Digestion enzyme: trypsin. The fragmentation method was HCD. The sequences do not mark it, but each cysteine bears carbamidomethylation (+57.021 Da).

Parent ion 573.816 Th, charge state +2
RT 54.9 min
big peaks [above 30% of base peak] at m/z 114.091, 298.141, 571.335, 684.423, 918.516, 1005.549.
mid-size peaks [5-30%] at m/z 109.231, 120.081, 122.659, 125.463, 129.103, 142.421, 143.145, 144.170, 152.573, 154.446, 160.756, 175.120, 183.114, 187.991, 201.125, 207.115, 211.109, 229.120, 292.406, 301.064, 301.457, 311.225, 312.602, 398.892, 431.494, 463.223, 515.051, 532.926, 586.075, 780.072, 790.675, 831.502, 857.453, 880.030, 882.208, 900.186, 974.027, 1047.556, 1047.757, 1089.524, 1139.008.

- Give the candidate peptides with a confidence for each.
  (+42.01)-VSSFLPWIR [confident]

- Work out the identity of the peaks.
  175.120 y1, 571.335 y4, 684.423 y5, 831.502 y6, 918.516 y7, 1005.549 y8, 229.120 b2, 463.223 b4, 211.109 b2-H2O, 298.141 b3-H2O, 114.091 a1, 201.125 a2, 120.081 imm(F)

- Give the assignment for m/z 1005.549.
  The identity of the m/z 1005.549 peak is y8: the last 8 residues (SSFLPWIR), charge 1+.